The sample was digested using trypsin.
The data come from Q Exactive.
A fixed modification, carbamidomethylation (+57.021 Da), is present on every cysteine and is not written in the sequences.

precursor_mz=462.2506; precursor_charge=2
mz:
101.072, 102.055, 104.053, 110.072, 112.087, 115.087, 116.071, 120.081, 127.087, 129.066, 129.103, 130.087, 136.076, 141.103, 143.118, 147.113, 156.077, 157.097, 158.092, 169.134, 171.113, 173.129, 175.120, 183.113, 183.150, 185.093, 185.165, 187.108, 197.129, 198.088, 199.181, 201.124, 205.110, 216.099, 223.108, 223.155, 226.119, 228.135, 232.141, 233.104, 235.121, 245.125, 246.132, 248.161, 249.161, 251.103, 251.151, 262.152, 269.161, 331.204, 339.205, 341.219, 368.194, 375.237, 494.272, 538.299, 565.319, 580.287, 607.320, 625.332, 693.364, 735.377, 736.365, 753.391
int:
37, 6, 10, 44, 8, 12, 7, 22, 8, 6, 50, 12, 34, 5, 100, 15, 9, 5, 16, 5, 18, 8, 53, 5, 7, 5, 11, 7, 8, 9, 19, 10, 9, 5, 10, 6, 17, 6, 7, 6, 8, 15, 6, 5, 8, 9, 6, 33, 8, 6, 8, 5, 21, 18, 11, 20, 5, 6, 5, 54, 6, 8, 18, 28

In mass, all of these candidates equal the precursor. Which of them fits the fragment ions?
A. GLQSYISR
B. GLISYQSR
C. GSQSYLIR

A fits best. The b and y ions that match come to 7 for A, 4 for B and 1 for C.

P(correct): 99%
Fragment matches: a2+ 143.118 | y5+ 625.332 | y1+ 175.120 | imm(Q) 101.072 | imm(Y) 136.076 | y2+ 262.152 | y6+ 753.391 | b4-H2O+ 368.194 | y4+ 538.299 | y3+ 375.237 | b2+ 171.113 | y6-NH3+ 736.365 | y1-NH3+ 158.092 | y2-NH3+ 245.125 | internal SY-CO 223.108 | internal IS 201.124 | internal QS-H2O 198.088 | internal SY 251.103 | internal IS-CO 173.129 | imm(R-NH3) 112.087 | y6-H2O+ 735.377 | internal QS 216.099 | internal IS-H2O 183.113 | y5-H2O+ 607.320